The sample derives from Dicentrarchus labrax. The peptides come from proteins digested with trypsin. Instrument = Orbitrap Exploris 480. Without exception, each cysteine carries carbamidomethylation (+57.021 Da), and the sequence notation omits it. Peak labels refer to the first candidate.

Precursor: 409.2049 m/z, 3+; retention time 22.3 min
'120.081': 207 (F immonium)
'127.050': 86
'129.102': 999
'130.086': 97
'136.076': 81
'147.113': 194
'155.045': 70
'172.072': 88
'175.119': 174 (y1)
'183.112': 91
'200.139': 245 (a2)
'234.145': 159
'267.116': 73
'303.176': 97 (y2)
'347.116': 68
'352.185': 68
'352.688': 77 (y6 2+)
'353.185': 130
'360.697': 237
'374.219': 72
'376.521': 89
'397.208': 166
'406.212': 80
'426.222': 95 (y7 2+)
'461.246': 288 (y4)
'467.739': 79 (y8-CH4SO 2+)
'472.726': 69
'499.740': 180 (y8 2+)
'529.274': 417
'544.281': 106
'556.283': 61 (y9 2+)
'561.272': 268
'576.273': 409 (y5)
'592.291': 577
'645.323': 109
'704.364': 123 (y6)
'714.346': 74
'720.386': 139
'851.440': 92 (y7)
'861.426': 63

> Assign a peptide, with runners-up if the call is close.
{"NLM[Oxidation]FKDSAQR": "99%"}

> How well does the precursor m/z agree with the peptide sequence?
Compared with the calculated m/z (409.2046), the error amounts to +0.6 ppm.

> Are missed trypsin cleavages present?
Count: 1. Location: after K5.

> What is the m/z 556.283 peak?
Peak m/z 556.283 -> y9 2+: the last 9 residues (LMFKDSAQR), charge 2+.